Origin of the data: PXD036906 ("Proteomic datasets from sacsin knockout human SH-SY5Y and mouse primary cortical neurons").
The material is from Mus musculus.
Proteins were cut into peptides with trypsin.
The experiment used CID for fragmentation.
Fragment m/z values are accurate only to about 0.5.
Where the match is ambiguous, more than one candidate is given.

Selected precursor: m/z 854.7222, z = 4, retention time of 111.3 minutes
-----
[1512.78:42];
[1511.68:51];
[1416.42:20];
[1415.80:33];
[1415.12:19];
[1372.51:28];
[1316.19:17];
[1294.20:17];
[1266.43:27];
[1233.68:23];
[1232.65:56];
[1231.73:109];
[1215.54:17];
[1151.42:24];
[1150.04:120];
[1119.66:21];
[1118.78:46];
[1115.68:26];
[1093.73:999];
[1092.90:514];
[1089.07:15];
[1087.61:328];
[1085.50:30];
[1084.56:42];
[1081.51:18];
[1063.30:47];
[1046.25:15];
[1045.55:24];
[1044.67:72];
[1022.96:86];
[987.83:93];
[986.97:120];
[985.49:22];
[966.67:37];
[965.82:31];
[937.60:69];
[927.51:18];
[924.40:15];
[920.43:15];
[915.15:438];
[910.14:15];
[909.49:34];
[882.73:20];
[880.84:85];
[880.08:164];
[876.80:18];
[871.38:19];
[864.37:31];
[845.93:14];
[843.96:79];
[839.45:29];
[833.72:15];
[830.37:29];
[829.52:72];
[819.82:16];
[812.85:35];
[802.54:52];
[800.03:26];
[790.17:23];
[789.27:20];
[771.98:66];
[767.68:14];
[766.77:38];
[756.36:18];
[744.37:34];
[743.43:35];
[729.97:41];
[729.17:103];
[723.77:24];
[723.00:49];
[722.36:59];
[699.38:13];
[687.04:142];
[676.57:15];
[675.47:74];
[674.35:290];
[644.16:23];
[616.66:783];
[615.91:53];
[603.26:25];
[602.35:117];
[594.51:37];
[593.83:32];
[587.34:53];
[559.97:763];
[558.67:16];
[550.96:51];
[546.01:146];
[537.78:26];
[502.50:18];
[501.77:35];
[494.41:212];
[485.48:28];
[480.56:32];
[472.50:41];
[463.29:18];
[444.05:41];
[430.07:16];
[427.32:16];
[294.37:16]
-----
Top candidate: [TMT6plex]-K[TMT6plex]PTTTMIPDVDC[Carbamidomethyl]LLWAIGRDPNSK[TMT6plex] [very strong, 99%]
Elemental formula: C143[13C]12H254N35[15N]3O43S2; Precursor mass error: -0.4 ppm
What each peak is: 494.41 b5++, 501.77 y7++, 559.97 b6++, 587.34 b1, 593.83 y9++, 616.66 b7++, 674.35 y4, 675.47 y4 iso1, 687.04 y10++, 729.17 y17+++, 743.43 y11++, 771.98 b10++, 800.03 y12++, 829.52 b11++, 880.08 y13++, 909.49 b12++, 915.15 b20+++, 937.60 y14++, 986.97 y15++, 1022.96 b14++, 1044.67 y16++, 1092.90 y17++, 1118.78 b6, 1119.66 b6 iso1, 1150.04 y18++, 1231.73 b7, 1232.65 b7 iso1